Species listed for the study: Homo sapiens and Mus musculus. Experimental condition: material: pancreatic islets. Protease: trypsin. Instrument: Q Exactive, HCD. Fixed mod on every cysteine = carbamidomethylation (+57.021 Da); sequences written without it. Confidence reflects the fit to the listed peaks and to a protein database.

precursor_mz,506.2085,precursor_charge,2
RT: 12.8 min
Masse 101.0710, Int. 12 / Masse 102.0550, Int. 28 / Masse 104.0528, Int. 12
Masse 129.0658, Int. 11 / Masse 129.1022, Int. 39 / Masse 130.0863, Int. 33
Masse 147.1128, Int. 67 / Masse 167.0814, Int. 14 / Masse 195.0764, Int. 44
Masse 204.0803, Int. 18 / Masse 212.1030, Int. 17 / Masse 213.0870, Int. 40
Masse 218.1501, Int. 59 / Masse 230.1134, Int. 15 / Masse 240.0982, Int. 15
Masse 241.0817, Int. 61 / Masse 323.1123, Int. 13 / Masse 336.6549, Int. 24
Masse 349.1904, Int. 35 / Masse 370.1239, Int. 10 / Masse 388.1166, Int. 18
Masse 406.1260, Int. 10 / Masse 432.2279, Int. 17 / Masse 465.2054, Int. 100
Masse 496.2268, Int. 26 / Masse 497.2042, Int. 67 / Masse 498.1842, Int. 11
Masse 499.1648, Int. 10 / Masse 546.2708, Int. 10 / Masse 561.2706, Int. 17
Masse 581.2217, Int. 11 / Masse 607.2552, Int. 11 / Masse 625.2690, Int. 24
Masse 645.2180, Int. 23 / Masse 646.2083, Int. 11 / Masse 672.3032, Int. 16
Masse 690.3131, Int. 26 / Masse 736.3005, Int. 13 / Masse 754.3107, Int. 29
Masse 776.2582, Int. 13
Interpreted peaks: 147.1128 y1 | 218.1501 y2 | 349.1904 y3 | 496.2268 y4 | 625.2690 y5 | 754.3107 y6 | 129.1022 y1-H2O | 130.0863 y1-NH3 | 432.2279 y4-CH4SO | 561.2706 y5-CH4SO | 607.2552 y5-H2O | 690.3131 y6-CH4SO | 736.3005 y6-H2O | 240.0982 b2-H2O | 241.0817 b2-NH3 | 370.1239 b3-NH3 | 498.1842 b4-H2O | 499.1648 b4-NH3 | 645.2180 b5-H2O | 646.2083 b5-NH3 | 776.2582 b6-H2O | 101.0710 a1 | 230.1134 a2 | 497.2042 prec-H2O^2 | 388.1166 int EEM(ox)-H2O | 406.1260 int EEM(ox) | 102.0550 immonium E | 104.0528 immonium M
Top candidate: QEEEM(ox)MAK, probability 98%
Calculated mass: 1010.4049 Da
Matched intensity: 69%
Bonds covered: 6 of 7
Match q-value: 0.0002
Source protein: Myosin-9 (MYH9, P35579)
Protein's organism: Homo sapiens
Order taken from the database: Q1-E2